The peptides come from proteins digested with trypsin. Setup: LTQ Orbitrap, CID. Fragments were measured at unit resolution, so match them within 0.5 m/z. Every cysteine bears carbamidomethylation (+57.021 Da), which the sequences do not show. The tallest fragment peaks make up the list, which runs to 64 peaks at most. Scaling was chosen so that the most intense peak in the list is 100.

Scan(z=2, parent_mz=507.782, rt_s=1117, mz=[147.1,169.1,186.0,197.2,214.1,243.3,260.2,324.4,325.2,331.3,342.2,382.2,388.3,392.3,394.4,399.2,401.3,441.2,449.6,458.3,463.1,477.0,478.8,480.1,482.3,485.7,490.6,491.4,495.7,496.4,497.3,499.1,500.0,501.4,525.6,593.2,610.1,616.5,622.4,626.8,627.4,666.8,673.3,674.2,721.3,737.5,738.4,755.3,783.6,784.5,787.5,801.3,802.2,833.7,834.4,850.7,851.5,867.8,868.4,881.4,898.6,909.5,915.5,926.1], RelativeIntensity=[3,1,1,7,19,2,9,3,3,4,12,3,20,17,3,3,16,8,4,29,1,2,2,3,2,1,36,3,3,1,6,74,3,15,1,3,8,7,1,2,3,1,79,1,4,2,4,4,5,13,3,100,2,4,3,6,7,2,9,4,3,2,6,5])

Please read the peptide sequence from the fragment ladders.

Precursor m/z = 507.782, charge = 2+, neutral mass = 1013.549 Da.

The y series goes from the C-terminus, and its starting value is water plus a proton (19.018):
y1 147.1: +128.1 = K/Q
y2 260.2: +113.1 = L/I
y3 331.3: +71.1 = A
y4 388.3: +57.0 = G
y5 501.4: +113.1 = L/I
y7 673.3: +171.9 = a gap (could be A + T, or D + G, in either order)
y8 801.3: +128.0 = K/Q
y9 915.5: +114.2 = N
MH+ minus the last y ion: 99.1 = V

Here is the b series, read from the N-terminus and starting from a proton (1.007):
b2 214.1: +213.1 = a gap (could be G + R, or N + V, in either order)
b3 342.2: +128.1 = K/Q
b4 399.2: +57.0 = G
b6 627.4: +228.2 = a gap (could be D + L/I, or E + V, or M + P, or N + N, in either order)
b 755.3: +127.9 = a gap (could be K/Q, or A + G, in either order)
b 868.4: +113.1 = L/I
MH+ - H2O - last b ion: 128.1 = K/Q

From b 399.2, y 501.4 and the neutral mass: 115.0 = D

The peptide comes out as VNQGDIGAIK, calculated mass 1013.551 Da. Note that the steps do not separate L from I or K from Q.

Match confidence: high, 99%
Assignments: 801.3 y8, 673.3 y7, 499.1 precursor-H2O^2, 458.3 y9^2, 388.3 y4, 214.1 b2, 392.3 y8-H2O^2, 401.3 y8^2, 501.4 y5, 784.5 y8-NH3, 342.2 b3, 868.4 b9, 260.2 y2, 851.5 b9-NH3, 197.2 b2-NH3, 497.3 b5-NH3, 915.5 y9, 738.4 b8-NH3, 755.3 b8, 331.3 y3, 627.4 b6, 147.1 y1, 382.2 b4-NH3, 399.2 b4, 243.3 y2-NH3, 802.2 y8 13C, 674.2 y7 13C